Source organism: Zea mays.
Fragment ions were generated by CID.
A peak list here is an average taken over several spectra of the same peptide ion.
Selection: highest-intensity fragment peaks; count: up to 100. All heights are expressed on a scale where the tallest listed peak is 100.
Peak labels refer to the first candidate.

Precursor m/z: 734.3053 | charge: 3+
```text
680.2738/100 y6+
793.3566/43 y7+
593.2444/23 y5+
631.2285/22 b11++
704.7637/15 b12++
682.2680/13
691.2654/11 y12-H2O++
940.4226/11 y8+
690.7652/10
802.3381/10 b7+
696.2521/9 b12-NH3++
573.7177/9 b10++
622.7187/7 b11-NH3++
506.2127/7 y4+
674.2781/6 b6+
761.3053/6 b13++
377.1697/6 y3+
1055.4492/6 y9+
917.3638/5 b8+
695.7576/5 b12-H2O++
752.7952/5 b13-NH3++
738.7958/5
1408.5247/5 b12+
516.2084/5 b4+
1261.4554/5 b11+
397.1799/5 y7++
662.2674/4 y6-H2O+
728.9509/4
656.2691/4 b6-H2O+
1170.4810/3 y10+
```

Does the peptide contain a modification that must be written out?
The answer is no.

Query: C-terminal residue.
R = arginine.

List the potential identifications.
TNHYSAQDNDDFISSESDR (confidence 99%)

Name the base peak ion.
m/z: 680.2738 | Ion: y6+ | Description: the last 6 residues (SSESDR), charge 1+

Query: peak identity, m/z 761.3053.
Peak m/z 761.3053 -> b13++: the first 13 residues (TNHYSAQDNDDFI), charge 2+.

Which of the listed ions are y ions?
y3, y4, y5, y6, y7, y8, y9 and y10.